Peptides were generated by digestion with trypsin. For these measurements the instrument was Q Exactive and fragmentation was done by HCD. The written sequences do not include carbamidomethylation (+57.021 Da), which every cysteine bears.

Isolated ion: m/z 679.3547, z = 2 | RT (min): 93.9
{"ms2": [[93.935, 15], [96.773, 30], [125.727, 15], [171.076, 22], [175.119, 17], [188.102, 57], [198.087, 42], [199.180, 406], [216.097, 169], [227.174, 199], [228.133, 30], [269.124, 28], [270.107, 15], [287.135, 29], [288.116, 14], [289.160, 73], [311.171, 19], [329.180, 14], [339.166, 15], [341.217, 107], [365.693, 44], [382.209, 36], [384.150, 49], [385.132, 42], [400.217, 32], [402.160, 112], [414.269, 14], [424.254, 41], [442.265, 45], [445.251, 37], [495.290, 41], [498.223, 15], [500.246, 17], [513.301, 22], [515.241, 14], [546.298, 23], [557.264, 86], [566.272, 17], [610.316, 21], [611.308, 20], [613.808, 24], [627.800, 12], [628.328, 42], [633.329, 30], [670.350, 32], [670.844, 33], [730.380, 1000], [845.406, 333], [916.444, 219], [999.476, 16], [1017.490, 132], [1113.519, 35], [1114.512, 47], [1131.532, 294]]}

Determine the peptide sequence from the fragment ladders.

A neutral mass of 1356.695 Da follows from the precursor at m/z 679.3547 with charge 2+.

y ladder, read from the C-terminal end, beginning with water plus a proton (19.018):
y1 175.119: +156.101 = R
y? 289.160: +114.041 = maybe N, or G + G
y? 445.251: +156.091 = a gap that could be R, or G + V
y? 546.298: +101.047 = T
y? 633.329: +87.031 = S
y? 730.380: +97.051 = P
y? 845.406: +115.026 = D
y? 916.444: +71.038 = A
y? 1017.490: +101.046 = T
y? 1131.532: +114.042 = N
Whole peptide (MH+) minus the last y ion: 226.17 = maybe L/I + L/I

Stepping through the b ions from the N-terminus, beginning from a proton (1.007):
b2 227.174: +226.167 = maybe L/I + L/I
b3 341.217: +114.043 = N
b4 442.265: +101.048 = T
b5 513.301: +71.036 = A
b6 628.328: +115.027 = D

Putting the steps together: {226.167}NTADPST{156.091}{114.041}R. This is not a full sequence.

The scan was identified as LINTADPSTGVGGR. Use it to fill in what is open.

Gap 226.167 -> LI (226.168)
Gap 156.091 -> GV (156.090)
Gap 114.041 -> GG (114.043)
Total: 1356.700 Da calculated, 1356.695 Da from the precursor.

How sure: 99%
Peak assignments: y1 at 175.119; internal-NT-28 at 188.102; internal-NT-18 at 198.087; a2 at 199.180; internal-NT at 216.097; b2 at 227.174; internal-IN at 228.133; internal-NTA-18 at 269.124; internal-TAD-18 at 270.107; internal-NTA at 287.135; internal-TAD at 288.116; y3 at 289.160; internal-INT-18 at 311.171; internal-INT at 329.180; b3 at 341.217; y8^2 at 365.693; internal-INTA at 400.217; internal-NTAD at 402.160; a4 at 414.269; b4-18 at 424.254; b4 at 442.265; y5 at 445.251; b5-18 at 495.290; y11-18^2 at 500.246; b5 at 513.301; y6 at 546.298; y12-18^2 at 557.264; y12^2 at 566.272; b6-18 at 610.316; y13-18^2 at 613.808; b6 at 628.328; y7 at 633.329; prec-18^2 at 670.350; prec-17^2 at 670.844; y8 at 730.380; y9 at 845.406; y10 at 916.444; y11-18 at 999.476; y11 at 1017.490; y12-18 at 1113.519; y12-17 at 1114.512; y12 at 1131.532